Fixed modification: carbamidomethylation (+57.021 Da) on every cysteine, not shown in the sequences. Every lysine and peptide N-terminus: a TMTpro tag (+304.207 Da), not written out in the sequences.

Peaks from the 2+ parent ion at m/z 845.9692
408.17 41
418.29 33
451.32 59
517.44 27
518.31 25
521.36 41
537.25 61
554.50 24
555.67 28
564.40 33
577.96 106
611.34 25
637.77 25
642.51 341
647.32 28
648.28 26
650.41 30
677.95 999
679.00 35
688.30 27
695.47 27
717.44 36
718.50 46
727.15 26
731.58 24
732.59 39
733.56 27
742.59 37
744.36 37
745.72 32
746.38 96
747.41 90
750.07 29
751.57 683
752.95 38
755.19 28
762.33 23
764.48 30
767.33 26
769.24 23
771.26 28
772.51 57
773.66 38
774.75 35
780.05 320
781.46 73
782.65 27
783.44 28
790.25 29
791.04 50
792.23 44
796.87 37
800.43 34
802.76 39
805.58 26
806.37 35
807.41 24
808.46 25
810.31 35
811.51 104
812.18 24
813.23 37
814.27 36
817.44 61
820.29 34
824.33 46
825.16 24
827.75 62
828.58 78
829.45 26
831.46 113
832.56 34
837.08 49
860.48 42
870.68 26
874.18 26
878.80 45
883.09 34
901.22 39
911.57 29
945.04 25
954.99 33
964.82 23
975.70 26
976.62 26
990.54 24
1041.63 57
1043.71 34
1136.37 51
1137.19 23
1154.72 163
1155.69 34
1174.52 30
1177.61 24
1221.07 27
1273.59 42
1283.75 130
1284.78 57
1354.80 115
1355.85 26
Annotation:
y4 408.17
b1 418.29
b2 517.44
y5 537.25
y6 650.41
b4 717.44
y7-NH3 746.38
b5 831.46
b5 13C 832.56
y8 860.48
b6-NH3 911.57
b7 1041.63
b8 1154.72
b8 13C 1155.69
y11 1174.52
y12 1273.59
b9 1283.75
b9 13C 1284.78
b10 1354.80
b10 13C 1355.85
Proposed peptide: IVEANPLLEAFGN (0.99)
Molecular formula: C71[13C]7H124N16[15N]2O23 | Calculated monoisotopic mass: 1689.9262 Da | Organism: Homo sapiens

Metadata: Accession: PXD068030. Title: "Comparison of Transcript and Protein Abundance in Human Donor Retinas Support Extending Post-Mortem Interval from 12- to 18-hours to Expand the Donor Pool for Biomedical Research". Biological source: Homo sapiens. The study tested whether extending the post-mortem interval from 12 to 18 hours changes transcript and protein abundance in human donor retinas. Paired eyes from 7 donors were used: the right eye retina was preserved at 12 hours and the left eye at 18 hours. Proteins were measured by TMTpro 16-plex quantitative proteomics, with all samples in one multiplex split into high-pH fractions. Sample conditions: material: retina (macular punch inferior to fovea); mixed in multiplex: post-mortem interval 12 h and 18 h, 7 donors; fraction: high pH fraction 27% acetonitrile. The proteins were cleaved with trypsin. The peptide ions were fragmented by CID; the mass spectrometer was Orbitrap Eclipse. Fragment m/z values are accurate only to about 0.5.